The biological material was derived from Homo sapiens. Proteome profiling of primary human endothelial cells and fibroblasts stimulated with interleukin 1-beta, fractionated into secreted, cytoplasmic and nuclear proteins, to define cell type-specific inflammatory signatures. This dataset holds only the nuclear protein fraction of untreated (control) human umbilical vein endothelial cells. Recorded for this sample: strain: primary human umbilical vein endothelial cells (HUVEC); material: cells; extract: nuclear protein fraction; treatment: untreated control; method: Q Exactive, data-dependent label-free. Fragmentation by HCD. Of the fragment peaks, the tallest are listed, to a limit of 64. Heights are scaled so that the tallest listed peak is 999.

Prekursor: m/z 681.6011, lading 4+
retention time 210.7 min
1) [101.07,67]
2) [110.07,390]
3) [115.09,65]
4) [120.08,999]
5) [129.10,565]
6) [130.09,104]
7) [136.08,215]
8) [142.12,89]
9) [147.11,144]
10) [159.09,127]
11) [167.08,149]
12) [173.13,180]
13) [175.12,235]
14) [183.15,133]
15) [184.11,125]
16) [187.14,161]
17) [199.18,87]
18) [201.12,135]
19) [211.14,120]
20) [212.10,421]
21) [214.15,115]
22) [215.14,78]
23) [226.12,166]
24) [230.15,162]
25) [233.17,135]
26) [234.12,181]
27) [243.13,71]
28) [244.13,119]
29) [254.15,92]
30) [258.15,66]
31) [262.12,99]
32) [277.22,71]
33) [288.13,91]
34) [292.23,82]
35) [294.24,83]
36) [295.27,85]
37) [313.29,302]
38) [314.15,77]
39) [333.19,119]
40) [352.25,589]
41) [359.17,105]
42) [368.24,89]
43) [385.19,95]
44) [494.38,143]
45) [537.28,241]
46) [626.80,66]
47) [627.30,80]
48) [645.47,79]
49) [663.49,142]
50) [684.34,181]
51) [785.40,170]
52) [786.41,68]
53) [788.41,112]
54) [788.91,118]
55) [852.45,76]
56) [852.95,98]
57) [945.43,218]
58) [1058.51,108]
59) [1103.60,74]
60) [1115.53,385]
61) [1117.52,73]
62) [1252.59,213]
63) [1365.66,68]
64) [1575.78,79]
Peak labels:
m/z 175.12: y1
m/z 333.19: y3
m/z 537.28: y5
m/z 684.34: y6
m/z 785.40: y7
m/z 945.43: y8
m/z 1058.51: y9
m/z 1115.53: y10
m/z 1252.59: y11
m/z 626.80: y11++
m/z 788.41: y14++
m/z 212.10: b2
m/z 359.17: b3
m/z 184.11: a2
m/z 173.13: internal SL-CO
m/z 183.15: internal PI-CO
m/z 201.12: internal SL
m/z 211.14: internal PI
m/z 234.12: internal NF-CO
m/z 244.13: internal DK
m/z 262.12: internal NF
m/z 110.07: immonium H
m/z 120.08: immonium F
m/z 788.91: y14++ 13C
Assignment: PNFASLAGFDKPILHGLC[Carbamidomethyl]TFGFSAR
Estimated confidence: confident, 99%
Mods: carbamidomethylation on C18
Molecular formula: C126H187N33O33S
Theoretical neutral mass: 2722.3690 Da
Precursor error: +2.3 ppm
Intensity explained: 50%
Bond coverage: 12 of 24
Residues the ladder does not order: P1-N2, A4-K11, P12-L14, G21-F22, S23-A24